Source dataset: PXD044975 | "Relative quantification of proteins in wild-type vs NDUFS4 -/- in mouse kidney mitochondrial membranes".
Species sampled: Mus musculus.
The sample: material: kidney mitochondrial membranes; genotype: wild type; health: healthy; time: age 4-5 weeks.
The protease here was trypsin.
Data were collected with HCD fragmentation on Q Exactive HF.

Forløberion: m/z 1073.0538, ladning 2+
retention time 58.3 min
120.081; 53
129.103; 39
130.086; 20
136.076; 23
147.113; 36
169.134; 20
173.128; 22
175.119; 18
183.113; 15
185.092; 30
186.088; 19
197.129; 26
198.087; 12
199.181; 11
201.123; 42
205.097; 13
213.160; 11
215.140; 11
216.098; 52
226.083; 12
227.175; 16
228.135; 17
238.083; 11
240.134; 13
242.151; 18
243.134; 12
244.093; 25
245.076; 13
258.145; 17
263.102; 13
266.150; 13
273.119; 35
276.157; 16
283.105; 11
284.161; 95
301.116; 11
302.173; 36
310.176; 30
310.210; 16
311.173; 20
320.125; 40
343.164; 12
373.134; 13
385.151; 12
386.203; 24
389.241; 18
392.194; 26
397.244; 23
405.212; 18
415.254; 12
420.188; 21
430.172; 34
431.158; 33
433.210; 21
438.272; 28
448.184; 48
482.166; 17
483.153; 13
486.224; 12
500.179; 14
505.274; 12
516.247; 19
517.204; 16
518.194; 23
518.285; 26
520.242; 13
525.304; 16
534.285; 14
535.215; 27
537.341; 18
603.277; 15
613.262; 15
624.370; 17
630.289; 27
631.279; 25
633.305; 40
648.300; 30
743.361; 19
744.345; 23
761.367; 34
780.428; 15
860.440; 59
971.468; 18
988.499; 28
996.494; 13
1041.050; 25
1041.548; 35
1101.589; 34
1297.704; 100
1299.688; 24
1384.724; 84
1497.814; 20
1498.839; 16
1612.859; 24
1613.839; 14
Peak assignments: 120.08 is imm F; 129.10 is y1-H2O; 130.09 is y1-NH3; 147.11 is y1; 173.13 is a2; 183.11 is b2-H2O; 201.12 is b2; 258.15 is y2-H2O; 266.15 is internal SPV-H2O; 273.12 is internal SQG; 276.16 is y2; 284.16 is internal SPV; 311.17 is b3-H2O; 320.13 is internal GFD; 343.16 is internal VQD; 373.13 is internal QDE; 386.20 is b4; 389.24 is y3; 397.24 is internal ISPV; 420.19 is internal SQGF; 433.21 is internal GFDI; 438.27 is internal PVLQ; 448.18 is internal QGFD; 486.22 is internal QDEL; 516.25 is b5-NH3; 518.29 is y4; 537.34 is internal PVLQV; 630.29 is b6-H2O; 631.28 is b6-NH3; 633.31 is y5; 648.30 is b6; 743.36 is b7-H2O; 744.35 is b7-NH3; 761.37 is y6; 860.44 is y7; 971.47 is y8-NH3; 988.50 is y8; 1101.59 is y9; 1297.70 is y11; 1497.81 is y13; 1612.86 is y14
Ranked matches:
1) ISQGFDISPVLQVQDELEK	0.99
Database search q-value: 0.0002; Protein: Solute carrier family 12 member 1 (Slc12a1, P55014); Position in protein: 811-829; Protein's organism: Mus musculus